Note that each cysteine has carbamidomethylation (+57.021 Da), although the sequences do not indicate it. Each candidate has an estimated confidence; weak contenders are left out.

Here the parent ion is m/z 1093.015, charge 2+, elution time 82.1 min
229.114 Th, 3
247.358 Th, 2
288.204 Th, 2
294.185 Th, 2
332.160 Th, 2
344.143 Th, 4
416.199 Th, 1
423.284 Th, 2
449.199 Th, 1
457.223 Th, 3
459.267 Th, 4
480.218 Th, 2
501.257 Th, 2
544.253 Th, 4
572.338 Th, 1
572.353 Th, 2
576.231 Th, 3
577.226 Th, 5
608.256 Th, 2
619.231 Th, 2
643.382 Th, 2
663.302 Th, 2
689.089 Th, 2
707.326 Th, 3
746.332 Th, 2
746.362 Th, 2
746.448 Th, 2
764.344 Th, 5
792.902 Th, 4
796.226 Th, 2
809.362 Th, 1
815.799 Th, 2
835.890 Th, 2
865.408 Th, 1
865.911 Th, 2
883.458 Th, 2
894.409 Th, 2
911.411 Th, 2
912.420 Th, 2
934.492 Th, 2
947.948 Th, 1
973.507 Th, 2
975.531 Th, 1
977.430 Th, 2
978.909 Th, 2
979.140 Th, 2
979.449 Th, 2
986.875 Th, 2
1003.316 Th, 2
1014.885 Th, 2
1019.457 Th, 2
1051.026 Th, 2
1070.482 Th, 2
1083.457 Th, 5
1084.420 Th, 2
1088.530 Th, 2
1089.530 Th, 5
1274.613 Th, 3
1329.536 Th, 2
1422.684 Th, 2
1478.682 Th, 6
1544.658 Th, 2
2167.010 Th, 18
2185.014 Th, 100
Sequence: VEDISYGFWDDNTALNGIR, probability 99%
Molecular formula: C97H141N25O33; Backbone bonds with an ion: 13 of 18; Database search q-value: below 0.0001; Neutral mass: 2184.015 Da; Order not fixed by the main ion series: V1-E2, D11-T13, N16-G17, I18-R19
Fragment assignments: y2 288.204 | y4 459.267 | y5 572.353 | y6 643.382 | y9 973.507 | y10 1088.530 | y11 1274.613 | y13 1478.682 | b2 229.114 | b3 344.143 | b4 457.223 | b5 544.253 | b6 707.326 | b7 764.344 | b8 911.411 | b7-H2O 746.332 | precursor 2185.014

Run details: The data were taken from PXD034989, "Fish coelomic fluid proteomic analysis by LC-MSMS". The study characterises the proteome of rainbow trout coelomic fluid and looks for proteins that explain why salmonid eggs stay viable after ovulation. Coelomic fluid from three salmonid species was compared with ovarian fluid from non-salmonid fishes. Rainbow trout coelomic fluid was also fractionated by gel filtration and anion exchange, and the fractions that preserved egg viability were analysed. Proteolysis was carried out with trypsin. Recorded on timsTOF Pro.